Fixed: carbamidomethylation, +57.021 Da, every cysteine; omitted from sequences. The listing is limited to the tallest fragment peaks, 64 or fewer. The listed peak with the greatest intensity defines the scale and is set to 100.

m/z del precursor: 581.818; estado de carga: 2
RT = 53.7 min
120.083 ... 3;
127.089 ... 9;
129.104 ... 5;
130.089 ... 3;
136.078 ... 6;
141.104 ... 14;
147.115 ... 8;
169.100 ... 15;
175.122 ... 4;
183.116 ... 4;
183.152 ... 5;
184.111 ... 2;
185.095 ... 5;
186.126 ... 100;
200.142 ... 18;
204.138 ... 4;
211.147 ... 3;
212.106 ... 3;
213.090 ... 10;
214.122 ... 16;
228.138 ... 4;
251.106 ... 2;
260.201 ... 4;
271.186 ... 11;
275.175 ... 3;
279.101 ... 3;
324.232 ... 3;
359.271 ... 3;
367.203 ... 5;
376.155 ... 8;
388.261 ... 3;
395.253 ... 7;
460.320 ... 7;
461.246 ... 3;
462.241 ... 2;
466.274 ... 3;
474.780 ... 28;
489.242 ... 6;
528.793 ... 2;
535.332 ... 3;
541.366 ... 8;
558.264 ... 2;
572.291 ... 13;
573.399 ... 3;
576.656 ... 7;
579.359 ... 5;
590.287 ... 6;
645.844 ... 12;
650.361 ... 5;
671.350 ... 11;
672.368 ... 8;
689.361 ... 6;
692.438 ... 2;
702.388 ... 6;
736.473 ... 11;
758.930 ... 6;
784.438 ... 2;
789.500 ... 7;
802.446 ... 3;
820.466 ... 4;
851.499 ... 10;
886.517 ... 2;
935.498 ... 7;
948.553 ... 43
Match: NLDGLN[Deamidated]FLAGK
Estimated probability: 90%
Other candidates: none close
Monoisotopic mass: 1161.6030 Da
Explained intensity: 32%
Backbone bonds with an ion: 8 of 10
From protein: Glucose-6-phosphate isomerase (pgi, A0A1D2LA04)
Location: 346-356
Protein's organism: Brochothrix thermosphacta
Ion assignments: 120.083 [Imm-F], 129.104 [y1-H2O], 130.089 [y1-NH3], 147.115 [y1], 186.126 [y2-H2O], 200.142 [a2], 204.138 [y2], 228.138 [b2], 275.175 [y3], 388.261 [y4], 535.332 [y5], 650.361 [y6], 820.466 [y8], 935.498 [y9]

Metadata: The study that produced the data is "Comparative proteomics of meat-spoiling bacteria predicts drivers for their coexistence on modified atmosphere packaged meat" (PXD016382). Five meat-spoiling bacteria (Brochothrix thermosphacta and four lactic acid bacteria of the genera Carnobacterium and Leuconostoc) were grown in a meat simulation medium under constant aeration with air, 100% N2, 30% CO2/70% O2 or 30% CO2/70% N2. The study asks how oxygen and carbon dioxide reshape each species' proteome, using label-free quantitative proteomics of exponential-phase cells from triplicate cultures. Sample conditions: material: bacterial cells; medium: meat simulation medium; time: exponential growth phase. enzyme=trypsin. Setup: Q Exactive HF-X, HCD.